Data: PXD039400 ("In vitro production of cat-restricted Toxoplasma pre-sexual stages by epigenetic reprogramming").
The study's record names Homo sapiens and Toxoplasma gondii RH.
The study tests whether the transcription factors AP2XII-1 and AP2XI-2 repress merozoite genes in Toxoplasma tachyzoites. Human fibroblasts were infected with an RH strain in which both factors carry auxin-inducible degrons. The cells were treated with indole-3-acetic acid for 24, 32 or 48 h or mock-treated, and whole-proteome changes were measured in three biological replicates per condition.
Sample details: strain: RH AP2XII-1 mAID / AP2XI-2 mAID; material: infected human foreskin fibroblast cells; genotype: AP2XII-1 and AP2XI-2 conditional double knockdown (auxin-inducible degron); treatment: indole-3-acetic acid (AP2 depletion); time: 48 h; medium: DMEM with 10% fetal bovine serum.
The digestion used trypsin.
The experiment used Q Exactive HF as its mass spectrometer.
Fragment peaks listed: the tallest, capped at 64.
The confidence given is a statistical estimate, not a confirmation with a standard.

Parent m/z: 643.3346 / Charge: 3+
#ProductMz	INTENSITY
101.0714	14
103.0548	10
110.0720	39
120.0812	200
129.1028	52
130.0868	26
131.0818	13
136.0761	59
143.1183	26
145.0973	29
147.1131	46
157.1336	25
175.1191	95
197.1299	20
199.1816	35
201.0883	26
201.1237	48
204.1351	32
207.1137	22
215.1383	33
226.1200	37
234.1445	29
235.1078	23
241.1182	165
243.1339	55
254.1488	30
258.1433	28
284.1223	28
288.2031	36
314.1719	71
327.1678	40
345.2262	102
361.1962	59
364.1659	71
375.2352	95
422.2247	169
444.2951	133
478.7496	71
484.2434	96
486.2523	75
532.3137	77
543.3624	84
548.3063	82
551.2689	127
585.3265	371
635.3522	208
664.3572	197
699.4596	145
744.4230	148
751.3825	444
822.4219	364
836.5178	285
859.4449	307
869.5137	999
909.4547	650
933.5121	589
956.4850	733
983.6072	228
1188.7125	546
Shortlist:
* TALEAVTSFVSASLESTSK | 98%
Calculated monoisotopic mass: 1926.9786 Da | Cleavages seen: 10 of 18 | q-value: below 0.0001 | Source protein: RING-type domain-containing protein (BN1205_085345, V4Z0Z2) | Species: Toxoplasma gondii | Observed mass: 1926.982 Da | Residues the ladder does not order: T1-A5, T7-V10, S16-T17
Assigned peaks: 120.0812: imm(F) | 129.1028: y_1-H2O | 130.0868: y_1-NH3 | 145.0973: a_2 | 147.1131: y_1 | 234.1445: y_2 | 258.1433: internal VSA | 314.1719: internal ALE | 422.2247: y_4 | 486.2523: b_5 | 551.2689: y_5 | 585.3265: b_6 | 664.3572: y_6 | 751.3825: y_7 | 822.4219: y_8 | 909.4547: y_9